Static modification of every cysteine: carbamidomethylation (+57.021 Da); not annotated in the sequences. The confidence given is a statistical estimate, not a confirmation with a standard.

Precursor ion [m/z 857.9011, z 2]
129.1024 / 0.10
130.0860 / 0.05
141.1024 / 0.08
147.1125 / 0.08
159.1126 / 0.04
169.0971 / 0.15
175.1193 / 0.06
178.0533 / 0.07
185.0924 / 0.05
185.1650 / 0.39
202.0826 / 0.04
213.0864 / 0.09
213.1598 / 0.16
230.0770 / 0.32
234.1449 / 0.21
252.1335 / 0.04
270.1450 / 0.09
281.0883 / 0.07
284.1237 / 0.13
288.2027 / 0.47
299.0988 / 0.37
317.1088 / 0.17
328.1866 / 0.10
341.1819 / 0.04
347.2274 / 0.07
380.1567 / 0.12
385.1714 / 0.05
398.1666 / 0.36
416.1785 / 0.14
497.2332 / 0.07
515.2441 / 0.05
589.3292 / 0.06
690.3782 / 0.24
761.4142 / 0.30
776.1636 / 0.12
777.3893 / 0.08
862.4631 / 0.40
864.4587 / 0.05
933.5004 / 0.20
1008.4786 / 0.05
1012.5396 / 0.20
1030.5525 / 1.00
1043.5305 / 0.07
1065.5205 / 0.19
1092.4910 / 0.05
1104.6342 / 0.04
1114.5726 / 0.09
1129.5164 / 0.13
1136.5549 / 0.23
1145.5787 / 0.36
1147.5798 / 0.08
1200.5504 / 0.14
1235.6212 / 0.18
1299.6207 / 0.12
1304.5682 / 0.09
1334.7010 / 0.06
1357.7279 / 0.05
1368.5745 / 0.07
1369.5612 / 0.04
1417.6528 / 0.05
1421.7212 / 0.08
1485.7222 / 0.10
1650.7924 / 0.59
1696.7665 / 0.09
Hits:
#1 NDSVVAGGGAIEM(+15.99)ELSK with a sodium ion in place of a proton (+21.982 Da) (unlocalised) [0.90]
From protein: T-complex protein 1 subunit eta (Cct7, P80313) | Protein positions: 402-418
What each peak is:
129.1024 → y1-H2O
130.0860 → y1-NH3
147.1125 → y1
202.0826 → a2
230.0770 → b2
234.1449 → y2
299.0988 → b3-H2O
317.1088 → b3
347.2274 → y3
398.1666 → b4-H2O
416.1785 → b4
497.2332 → b5-H2O
515.2441 → b5
1065.5205 → y11-CH4SO
1092.4910 → b12
1129.5164 → y11
1136.5549 → y12-CH4SO
1200.5504 → y12
1235.6212 → y13-CH4SO
1299.6207 → y13
1304.5682 → b14-CH4SO
1368.5745 → b14
1417.6528 → b15-CH4SO
1421.7212 → y15-CH4SO
1485.7222 → y15

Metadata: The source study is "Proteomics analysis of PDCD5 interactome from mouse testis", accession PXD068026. The sample was prepared from Mus musculus. PDCD5 immunoprecipitation from testis; SDS-PAGE, in-gel reduction, alkylation and trypsin digestion; C18 StageTip cleanup; nano-LC on 25 cm C18 column, 30 min gradient; Q Exactive Plus, HCD, data-dependent acquisition. The sample: material: testis; genotype: wild type; extract: PDCD5 immunoprecipitate. Enzymatic digestion was performed using trypsin. MS instrument: Q Exactive Plus. Fragment m/z values are singly charged equivalents where a charge could be assigned, and as recorded otherwise.